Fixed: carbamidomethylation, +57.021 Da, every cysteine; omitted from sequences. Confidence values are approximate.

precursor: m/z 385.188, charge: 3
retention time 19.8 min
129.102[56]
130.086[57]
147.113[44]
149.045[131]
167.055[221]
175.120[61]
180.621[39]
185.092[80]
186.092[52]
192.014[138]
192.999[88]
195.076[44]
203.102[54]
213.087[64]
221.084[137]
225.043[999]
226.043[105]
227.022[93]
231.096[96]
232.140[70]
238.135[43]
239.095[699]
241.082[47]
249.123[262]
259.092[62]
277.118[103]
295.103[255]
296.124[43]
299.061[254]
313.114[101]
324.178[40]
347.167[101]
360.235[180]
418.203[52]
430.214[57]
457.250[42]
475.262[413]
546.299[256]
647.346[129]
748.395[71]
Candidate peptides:
* FEETTADGRK 0.99
Formula: C48H76N14O19 | Theoretical neutral mass: 1152.5411 Da | Matched intensity: 31% | Cleavages seen: 7 of 9 | Protein match: Fatty acid-binding protein 5 (FABP5, Q01469) | Species: Homo sapiens
Fragment assignments:
y1-H2O	129.102
y1-NH3	130.086
y1	147.113
y3 2+	180.621
y4 2+	238.135
a2	249.123
b2	277.118
y6 2+	324.178
y3	360.235
y8-H2O 2+	430.214
y4-H2O	457.250
y4	475.262
y5	546.299
y6	647.346
y7	748.395

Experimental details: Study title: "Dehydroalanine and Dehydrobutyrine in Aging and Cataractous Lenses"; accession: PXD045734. Sample species: Homo sapiens. Sample details: material: lens fiber cells; extract: urea-insoluble fraction; lens region: outer nucleus. Peptides were produced with trypsin as the protease. Spectra from Q Exactive, fragmentation method HCD.